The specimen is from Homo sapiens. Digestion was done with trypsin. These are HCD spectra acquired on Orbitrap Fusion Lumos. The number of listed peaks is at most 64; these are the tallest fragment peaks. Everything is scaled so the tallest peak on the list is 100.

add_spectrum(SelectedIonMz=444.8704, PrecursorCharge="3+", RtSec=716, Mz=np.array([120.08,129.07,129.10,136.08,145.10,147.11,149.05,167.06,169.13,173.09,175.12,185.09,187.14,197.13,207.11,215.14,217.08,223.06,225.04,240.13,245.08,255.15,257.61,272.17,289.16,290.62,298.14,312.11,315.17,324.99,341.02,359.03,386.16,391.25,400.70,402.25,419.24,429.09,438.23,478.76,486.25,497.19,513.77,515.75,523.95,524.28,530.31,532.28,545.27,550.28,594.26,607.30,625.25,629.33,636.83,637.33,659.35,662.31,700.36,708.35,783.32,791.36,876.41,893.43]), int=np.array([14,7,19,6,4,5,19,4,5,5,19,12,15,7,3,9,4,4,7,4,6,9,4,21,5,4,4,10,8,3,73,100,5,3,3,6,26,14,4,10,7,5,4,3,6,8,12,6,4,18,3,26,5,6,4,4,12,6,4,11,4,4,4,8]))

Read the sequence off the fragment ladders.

Precursor m/z 444.8704, charge 3+, neutral mass 1331.589 Da.

The y ions, taken from the C-terminus, build up from water plus a proton (19.018):
y1 175.12: +156.10 = R
y2 272.17: +97.05 = P
y3 419.24: +147.07 = F
y4 550.28: +131.04 = M
y5 607.30: +57.02 = G
y6 708.35: +101.05 = T
y8 893.43: +185.08 = perhaps A + N, or G + Q (order unknown)
Gap between the last y ion and the whole peptide (MH+): 439.17 = a gap (residues unknown)

b series (read from the N-terminus; start 1.007, a proton):
b(n) 129.07: +128.06 = perhaps Q, or A + G (order unknown)
b(n) 497.19: +368.12 = a gap (residues unknown)
b(n) 625.25: +128.06 = Q
b(n) 783.32: +158.07 = perhaps A + S, or G + T (order unknown)

Joining the ladders at b 129.07 and y 893.43: 311.10 = a gap (residues unknown)
Joining the ladders at b 497.19 and y 893.43: 57.02 = G

These singly charged ions give only part of the sequence: {128.06}{311.10}GQTGMFPR.

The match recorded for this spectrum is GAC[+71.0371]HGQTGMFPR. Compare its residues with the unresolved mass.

Gap 128.06 -> GA (128.059)
Gap 311.10 -> C[+71.0371]H (311.105)
Total: 1331.586 Da calculated, 1331.589 Da from the precursor.

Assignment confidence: 90%
Assignments:
- y(3), 419.24
- y(5), 607.30
- y(2), 272.17
- y(1), 175.12
- y(4), 550.28
- imm(F), 120.08
- y(6), 708.35
- y(2)-NH3, 255.15
- y(8), 893.43
- b(2), 129.07
- b(6), 625.25
- b(5), 497.19
- y(8)-NH3, 876.41
- b(8), 783.32
- y(9)^2+, 515.75
- y(10)-NH3^2+, 594.26